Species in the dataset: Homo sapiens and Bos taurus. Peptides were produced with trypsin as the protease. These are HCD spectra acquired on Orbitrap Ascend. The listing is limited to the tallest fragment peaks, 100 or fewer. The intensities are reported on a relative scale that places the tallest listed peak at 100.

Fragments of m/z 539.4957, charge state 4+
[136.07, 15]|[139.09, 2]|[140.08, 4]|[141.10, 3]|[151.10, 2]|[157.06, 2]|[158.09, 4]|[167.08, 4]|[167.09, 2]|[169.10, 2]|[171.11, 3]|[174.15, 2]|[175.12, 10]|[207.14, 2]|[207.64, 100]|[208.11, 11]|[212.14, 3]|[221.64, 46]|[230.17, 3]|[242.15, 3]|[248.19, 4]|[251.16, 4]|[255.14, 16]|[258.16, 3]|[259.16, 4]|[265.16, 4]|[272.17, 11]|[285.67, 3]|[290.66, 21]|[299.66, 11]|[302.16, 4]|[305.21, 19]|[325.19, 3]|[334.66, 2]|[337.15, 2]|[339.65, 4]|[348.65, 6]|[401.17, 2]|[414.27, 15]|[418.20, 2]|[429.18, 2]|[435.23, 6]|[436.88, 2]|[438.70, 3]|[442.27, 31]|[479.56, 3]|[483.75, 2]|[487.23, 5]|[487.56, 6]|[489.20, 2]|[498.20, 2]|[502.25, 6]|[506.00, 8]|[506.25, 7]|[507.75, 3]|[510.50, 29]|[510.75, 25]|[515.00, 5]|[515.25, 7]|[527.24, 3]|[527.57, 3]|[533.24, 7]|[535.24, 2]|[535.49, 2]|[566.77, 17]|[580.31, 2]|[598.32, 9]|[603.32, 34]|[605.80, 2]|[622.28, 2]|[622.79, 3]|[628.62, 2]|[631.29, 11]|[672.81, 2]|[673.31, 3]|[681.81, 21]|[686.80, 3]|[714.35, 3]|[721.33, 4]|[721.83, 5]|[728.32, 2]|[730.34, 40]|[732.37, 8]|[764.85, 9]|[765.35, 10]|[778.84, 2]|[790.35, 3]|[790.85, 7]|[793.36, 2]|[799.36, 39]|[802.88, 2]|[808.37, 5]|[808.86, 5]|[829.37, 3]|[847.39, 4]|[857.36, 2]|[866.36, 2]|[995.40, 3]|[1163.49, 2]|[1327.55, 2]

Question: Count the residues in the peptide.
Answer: It has 15 residues.

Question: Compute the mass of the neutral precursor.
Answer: 2153.954 Da, which is the difference m/z − 1.00728 multiplied by 4.

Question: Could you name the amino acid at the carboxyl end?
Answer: R = arginine.

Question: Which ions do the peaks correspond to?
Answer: 175.12 y1; 272.17 y2; 435.23 y3; 603.32 y5; 302.16 y5^2; 732.37 y6; 847.39 y7; 502.25 y8^2; 566.77 y9^2; 631.29 y10^2; 681.81 y11^2; 730.34 y12^2; 487.23 y12^3; 857.36 y14^2; 429.18 y14^4; 442.27 b1; 221.64 b1^2; 265.16 b2^2; 348.65 b3^2; 158.09 y1-NH3; 255.14 y2-NH3; 418.20 y3-NH3; 714.35 y6-H2O; 622.28 y10-H2O^2; 672.81 y11-H2O^2; 673.31 y11-NH3^2; 721.33 y12-H2O^2; 721.83 y12-NH3^2; 764.85 y13-H3PO4^2; 808.37 y14-H3PO4^2; 598.32 b3-H3PO4; 299.66 b3-H3PO4^2; 339.65 b3-H2O^2; 438.70 b5-H2O^2; 605.80 b8-H3PO4^2; 414.27 a1; 515.00 precursor-H3PO4^4; 535.24 precursor-NH3^4; 141.10 int. PA-CO; 169.10 int. PA; 401.17 int. ERD; 728.32 int. PTEERD; 136.07 immonium Y; 305.21 tag ion; 487.56 y12^3 isotope; 515.25 precursor-H3PO4^4 isotope; 535.49 precursor-NH3^4 isotope; 622.79 y10-H2O^2 isotope; 765.35 y13-H3PO4^2 isotope; 808.86 y14-H3PO4^2 isotope

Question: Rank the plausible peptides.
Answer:
  (tmtpro)-HSS(ph)PTEERDEPAYPR (confident)